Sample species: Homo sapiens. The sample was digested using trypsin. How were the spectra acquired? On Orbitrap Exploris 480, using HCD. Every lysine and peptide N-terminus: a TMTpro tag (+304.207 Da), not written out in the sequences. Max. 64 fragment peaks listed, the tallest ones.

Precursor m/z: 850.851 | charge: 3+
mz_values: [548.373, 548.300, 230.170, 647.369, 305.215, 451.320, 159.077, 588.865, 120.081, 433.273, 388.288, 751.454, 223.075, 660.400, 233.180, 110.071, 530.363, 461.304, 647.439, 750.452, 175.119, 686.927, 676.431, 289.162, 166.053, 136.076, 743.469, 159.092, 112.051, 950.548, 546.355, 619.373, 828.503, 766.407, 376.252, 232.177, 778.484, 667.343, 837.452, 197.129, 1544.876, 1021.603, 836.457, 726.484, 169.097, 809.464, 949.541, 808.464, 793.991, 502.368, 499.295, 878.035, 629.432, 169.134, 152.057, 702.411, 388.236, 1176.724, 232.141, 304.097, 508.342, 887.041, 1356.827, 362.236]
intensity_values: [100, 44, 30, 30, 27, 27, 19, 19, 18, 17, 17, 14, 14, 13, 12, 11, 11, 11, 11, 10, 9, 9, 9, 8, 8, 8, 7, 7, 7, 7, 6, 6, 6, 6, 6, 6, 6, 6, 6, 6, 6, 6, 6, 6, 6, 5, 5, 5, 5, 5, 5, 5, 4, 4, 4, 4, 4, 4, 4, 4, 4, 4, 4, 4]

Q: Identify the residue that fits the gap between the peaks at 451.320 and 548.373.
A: A residue mass of 97.053, that of proline (P), matches the observed gap of 97.053.

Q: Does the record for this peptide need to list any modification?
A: No, none.

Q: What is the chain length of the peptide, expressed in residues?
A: 15 amino acid residues.

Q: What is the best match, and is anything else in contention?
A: {"QDVPKPVLTSVMVPK": "firm"}

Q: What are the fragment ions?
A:
169.13	int VP-CO
197.13	int VP
305.22	tag ion
433.27	b(1)
451.32	y(1)
530.36	y(2)-H2O
548.30	b(2)
548.37	y(2)
588.87	b(5) 2+
619.37	a(3)
629.43	y(3)-H2O
647.37	b(3)
647.44	y(3)
686.93	b(7) 2+
726.48	int VPKP
743.47	b(8) 2+
778.48	y(4)
793.99	b(9) 2+
828.50	b(10)-H2O 2+
878.04	b(11)-H2O 2+
887.04	b(11) 2+
1176.72	b(5)
1356.83	y(10)-H2O

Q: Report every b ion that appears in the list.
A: b1, b2, b3, b5, b7, b8, b9 and b11.